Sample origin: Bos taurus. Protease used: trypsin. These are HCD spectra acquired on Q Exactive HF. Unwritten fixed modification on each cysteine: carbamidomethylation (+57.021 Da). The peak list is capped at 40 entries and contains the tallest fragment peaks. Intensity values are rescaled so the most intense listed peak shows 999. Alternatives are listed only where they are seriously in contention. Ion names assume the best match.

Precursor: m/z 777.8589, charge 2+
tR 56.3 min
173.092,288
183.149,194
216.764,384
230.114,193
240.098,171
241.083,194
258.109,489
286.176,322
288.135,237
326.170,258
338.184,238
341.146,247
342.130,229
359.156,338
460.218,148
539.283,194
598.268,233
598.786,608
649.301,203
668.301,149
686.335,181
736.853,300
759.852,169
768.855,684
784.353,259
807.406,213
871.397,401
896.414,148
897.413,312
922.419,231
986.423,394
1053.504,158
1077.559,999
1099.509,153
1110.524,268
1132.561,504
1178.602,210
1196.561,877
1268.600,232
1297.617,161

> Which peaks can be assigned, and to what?
598.268	y4
871.397	y7 +SSV
986.423	y8 +D
1099.509	y9 +L
1196.561	y10 +P
598.786	y10++
1297.617	y11 +T
649.301	y11++
258.109	b2 +QE
359.156	b3 +T
1132.561	y10-CH4SO
240.098	b2-H2O
241.083	b2-NH3
341.146	b3-H2O
342.130	b3-NH3
230.114	a2
768.855	precursor-H2O++
326.170	int(PLD)

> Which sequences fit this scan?
  QETPLDSSVEFM(ox)R	secure, 99%